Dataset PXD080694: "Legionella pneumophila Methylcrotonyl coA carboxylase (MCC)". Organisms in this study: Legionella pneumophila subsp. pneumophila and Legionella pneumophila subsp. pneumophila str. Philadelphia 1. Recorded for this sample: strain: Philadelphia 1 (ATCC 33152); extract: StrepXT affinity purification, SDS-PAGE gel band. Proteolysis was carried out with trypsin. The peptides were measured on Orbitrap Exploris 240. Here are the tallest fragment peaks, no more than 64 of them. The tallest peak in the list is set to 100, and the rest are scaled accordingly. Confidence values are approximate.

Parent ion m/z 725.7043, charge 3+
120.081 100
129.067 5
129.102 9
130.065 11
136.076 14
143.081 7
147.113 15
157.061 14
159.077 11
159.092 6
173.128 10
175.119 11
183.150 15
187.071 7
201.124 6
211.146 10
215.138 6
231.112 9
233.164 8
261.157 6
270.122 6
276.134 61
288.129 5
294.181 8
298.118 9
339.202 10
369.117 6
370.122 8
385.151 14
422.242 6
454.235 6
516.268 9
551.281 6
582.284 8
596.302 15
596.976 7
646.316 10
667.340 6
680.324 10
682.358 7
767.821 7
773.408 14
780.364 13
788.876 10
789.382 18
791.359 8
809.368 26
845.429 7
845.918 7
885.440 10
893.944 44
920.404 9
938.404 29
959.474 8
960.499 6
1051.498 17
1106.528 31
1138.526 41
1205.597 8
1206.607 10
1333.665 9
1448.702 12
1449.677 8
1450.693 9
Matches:
  GAFLPLQDQVFADKEHFGR: 0.99
Theoretical neutral mass: 2174.0909 Da
Error: +0.1 ppm
Share of listed intensity explained: 51%
Backbone bonds with an ion: 13 of 18
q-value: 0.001
Source protein: Propionyl CoA carboxylase beta subunit (lpg1827, Q5ZUH1)
Protein's organism: Legionella pneumophila
Specificity: one end was not made by the enzyme
Residues the ladder does not order: G1-A2, A12-D13, K14-E15, H16-G18
Fragment assignments:
175.119	y1
516.268	y4
773.408	y6
959.474	y8
1106.528	y9
1205.597	y10
1333.665	y11
667.340	y11 2+
1448.702	y12
788.876	y13 2+
845.429	y14 2+
893.944	y15 2+
129.067	b2
276.134	b3
780.364	y13-NH3 2+
885.440	y15-NH3 2+
159.077	int AD-CO
183.150	int LP-CO
187.071	int AD
211.146	int LP
339.202	int PLQ
120.081	immonium F
789.382	y13 2+ isotope
1206.607	y10 isotope